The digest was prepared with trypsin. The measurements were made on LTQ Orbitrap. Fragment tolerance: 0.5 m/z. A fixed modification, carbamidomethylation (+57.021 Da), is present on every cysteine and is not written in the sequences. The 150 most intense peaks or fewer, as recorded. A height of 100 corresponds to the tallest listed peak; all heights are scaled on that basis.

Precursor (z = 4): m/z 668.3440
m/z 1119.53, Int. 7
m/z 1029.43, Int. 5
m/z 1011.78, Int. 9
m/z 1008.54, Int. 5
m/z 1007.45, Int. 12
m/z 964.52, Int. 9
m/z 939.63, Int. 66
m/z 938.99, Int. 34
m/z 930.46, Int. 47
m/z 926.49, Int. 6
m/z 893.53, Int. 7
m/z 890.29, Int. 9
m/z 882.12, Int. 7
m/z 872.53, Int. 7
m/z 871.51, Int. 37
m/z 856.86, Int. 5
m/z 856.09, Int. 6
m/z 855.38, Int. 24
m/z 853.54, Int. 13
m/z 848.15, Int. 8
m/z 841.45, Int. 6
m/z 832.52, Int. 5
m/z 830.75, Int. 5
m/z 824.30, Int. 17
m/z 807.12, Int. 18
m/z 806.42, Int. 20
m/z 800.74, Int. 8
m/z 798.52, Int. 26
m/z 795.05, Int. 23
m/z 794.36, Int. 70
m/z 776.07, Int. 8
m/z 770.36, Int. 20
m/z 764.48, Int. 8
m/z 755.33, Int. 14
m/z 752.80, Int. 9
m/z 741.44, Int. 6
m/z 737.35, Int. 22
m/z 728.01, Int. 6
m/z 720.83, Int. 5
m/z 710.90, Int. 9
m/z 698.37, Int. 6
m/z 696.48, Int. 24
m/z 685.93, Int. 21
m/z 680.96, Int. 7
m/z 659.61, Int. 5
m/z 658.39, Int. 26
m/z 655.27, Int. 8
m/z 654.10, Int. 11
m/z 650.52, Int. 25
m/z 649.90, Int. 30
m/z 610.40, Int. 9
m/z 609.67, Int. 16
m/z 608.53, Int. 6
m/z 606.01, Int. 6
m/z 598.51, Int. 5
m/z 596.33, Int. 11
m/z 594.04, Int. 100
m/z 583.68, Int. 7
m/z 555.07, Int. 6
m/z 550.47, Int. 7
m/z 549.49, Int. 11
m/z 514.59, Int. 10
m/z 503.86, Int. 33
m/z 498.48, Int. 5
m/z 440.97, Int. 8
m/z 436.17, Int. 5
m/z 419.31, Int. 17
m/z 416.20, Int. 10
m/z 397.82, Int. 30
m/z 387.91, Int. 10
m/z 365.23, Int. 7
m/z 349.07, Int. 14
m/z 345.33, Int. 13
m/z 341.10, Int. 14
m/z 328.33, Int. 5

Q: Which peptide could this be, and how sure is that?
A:
#1 RLPS[+79.9663]FLPAIS[+79.9663]LPHPLPDAATAGIR | 98%

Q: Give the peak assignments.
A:
m/z 341.10: b5++
m/z 345.33: y3
m/z 387.91: y8++
m/z 416.20: y4
m/z 594.04: y17+++ or y18-H3PO4+++
m/z 658.39: y13++
m/z 696.48: b6-H3PO4
m/z 794.36: b6
m/z 798.52: y15++
m/z 841.45: y17-H3PO4++
m/z 853.54: y9-H2O
m/z 855.38: y16++
m/z 871.51: y9
m/z 872.53: y9 isotope
m/z 890.29: y18-H3PO4++ or y17++
m/z 938.99: y18++